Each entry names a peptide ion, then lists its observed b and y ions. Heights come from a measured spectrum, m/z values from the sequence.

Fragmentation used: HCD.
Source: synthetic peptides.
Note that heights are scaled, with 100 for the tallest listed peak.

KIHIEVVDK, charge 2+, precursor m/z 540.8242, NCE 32
147.1128 30 y1
242.1863 10 b2
262.1397 31 y2
360.7238 3 b6^2
361.2082 7 y3
379.2452 12 b3
410.2580 2 b7^2
420.2347 100 y7^2
460.2766 9 y4
467.7715 4 b8^2
476.7767 16 y8^2
492.3293 6 b4
589.3192 19 y5
621.3719 7 b5
702.4033 31 y6
720.4403 12 b6
819.5087 10 b7
839.4622 54 y7
934.5356 13 b8
952.5462 15 y8

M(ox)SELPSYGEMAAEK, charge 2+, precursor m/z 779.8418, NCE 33
147.1128 4 y1
235.0747 95 b2
276.1554 3 y2
347.1925 7 y3
364.1173 100 b3
418.2296 11 y4
477.2014 10 b4
541.7448 11 y10^2
549.2701 13 y5
574.2542 1 b5
598.2868 2 y11^2
661.2861 1 b6
678.3127 4 y6
735.3342 14 y7
824.3495 1 b7
898.3975 10 y8
985.4295 12 y9
1010.4135 1 b9
1082.4823 95 y10
1195.5664 11 y11
1324.6089 4 y12
1411.6410 2 y13

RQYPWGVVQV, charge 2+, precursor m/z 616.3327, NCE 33
118.0863 11 y1
246.1448 20 y2
285.1670 5 b2
345.2133 7 y3
366.1848 1 b5^2
394.6956 8 b6^2
444.2298 6 b7^2
448.2303 16 b3
493.7640 1 b8^2
545.2831 2 b4
731.3624 13 b5
784.4352 3 y7
788.3839 84 b6
887.4523 100 b7
986.5207 52 b8
1114.5792 8 b9

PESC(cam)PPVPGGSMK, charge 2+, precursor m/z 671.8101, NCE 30
147.1128 8 y1
227.1026 25 b2
314.1347 16 b3
435.2311 14 y9^2
474.1653 21 b4
571.2181 2 b5
576.2810 72 y6
675.3494 4 y7
767.3392 14 b7
772.4022 15 y8
869.4550 100 y9
1029.4856 8 y10
1116.5176 23 y11
1196.5074 2 b12
1245.5602 7 y12

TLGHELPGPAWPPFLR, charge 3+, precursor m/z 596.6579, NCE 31
175.1190 3 y1
215.1390 6 b2
266.6657 5 y4^2
288.2030 1 y2
315.1921 37 y5^2
326.1767 1 b6^2
403.2138 3 b8^2
408.2318 1 y6^2
409.2194 2 b4
435.2714 2 y3
451.7402 6 b9^2
487.2587 4 b10^2
492.2767 1 y8^2
532.3242 31 y4
538.2620 9 b5
580.2984 3 b11^2
629.3770 100 y5
651.3461 29 b6
677.3511 1 b13^2
748.3988 2 b7
787.4174 2 y14^2
805.4203 27 b8
815.4563 18 y6
886.4934 6 y7
902.4730 1 b9
973.5101 28 b10
983.5461 1 y8
1040.5676 2 y9
1137.6204 1 y10
1159.5895 6 b11

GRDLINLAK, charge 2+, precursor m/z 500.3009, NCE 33
147.1128 53 y1
214.1299 3 b2
218.1499 42 y2
221.6241 1 b4^2
278.1661 3 b5^2
329.1568 7 b3
331.2340 8 y3
335.1876 14 b6^2
391.7296 8 b7^2
427.2481 1 b8^2
442.2408 15 b4
445.2769 6 y4
471.7902 1 y8^2
555.3250 26 b5
558.3610 3 y5
669.3679 100 b6
671.4450 2 y6
782.4519 37 b7
786.4720 4 y7
853.4890 27 b8

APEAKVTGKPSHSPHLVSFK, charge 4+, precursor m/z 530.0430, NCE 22
147.1128 9 y1
169.0972 16 b2
298.1397 11 b3
412.5559 37 y11^3
414.2423 14 y7^2
430.8982 9 b13^3
441.7558 59 b9^2
463.2491 24 b14^3
497.2718 7 b5
507.9439 7 y14^3
508.9354 17 b15^3
526.2878 42 y9^2
540.9667 7 y15^3
579.6530 6 b17^3
583.6650 7 y16^3
593.3657 5 y5
596.3402 6 b6
602.3276 8 b12^2
607.3441 33 y17^3
608.6636 7 b18^3
618.3302 99 y11^2
645.8437 15 b13^2
650.3583 100 y18^3
657.6864 7 b19^3
682.7092 44 y19^3
694.3701 17 b14^2
827.4774 11 y7
882.5043 11 b9